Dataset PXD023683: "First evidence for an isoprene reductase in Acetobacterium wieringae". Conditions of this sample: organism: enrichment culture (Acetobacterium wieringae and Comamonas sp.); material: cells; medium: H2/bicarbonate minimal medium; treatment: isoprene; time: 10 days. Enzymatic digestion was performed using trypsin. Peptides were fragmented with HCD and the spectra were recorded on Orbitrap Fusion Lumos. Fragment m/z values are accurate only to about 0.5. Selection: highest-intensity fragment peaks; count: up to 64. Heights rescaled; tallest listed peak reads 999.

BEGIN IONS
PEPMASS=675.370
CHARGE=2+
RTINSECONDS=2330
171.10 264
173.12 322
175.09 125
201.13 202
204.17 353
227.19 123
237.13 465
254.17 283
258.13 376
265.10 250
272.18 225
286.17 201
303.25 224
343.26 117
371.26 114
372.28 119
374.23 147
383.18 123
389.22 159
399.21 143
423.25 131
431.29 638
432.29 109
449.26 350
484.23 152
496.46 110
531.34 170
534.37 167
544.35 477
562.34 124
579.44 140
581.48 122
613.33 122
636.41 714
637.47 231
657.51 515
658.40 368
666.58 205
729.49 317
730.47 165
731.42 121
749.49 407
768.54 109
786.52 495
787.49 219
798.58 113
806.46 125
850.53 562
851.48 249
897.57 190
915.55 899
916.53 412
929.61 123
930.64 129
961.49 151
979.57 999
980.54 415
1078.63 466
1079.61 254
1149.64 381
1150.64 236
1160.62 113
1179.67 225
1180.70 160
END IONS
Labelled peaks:
| m/z | ion |
|---|---|
| 204.17 | y2+ |
| 303.25 | y3+ |
| 374.23 | y4+ |
| 431.29 | y5+ |
| 544.35 | y6+ |
| 657.51 | y7+ |
| 786.52 | y8+ |
| 915.55 | y9+ |
| 1078.63 | y10+ |
| 1179.67 | y11+ |
| 171.10 | b2+ |
| 272.18 | b3+ |
| 806.46 | b7+ |
| 286.17 | y3-NH3+ |
| 768.54 | y8-H2O+ |
| 897.57 | y9-H2O+ |
| 254.17 | b3-H2O+ |
| 666.58 | precursor-H2O++ |
| 432.29 | y5+ isotope |
| 787.49 | y8+ isotope |
| 916.53 | y9+ isotope |
| 1079.61 | y10+ isotope |
| 1180.70 | y11+ isotope |
Sequences that fit:
1. GLTYEELLGAVGK, almost certain
PTMs: none; Theoretical neutral mass: 1348.7238 Da; Bonds covered: 10 of 12; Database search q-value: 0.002; Observed mass: 1348.725 Da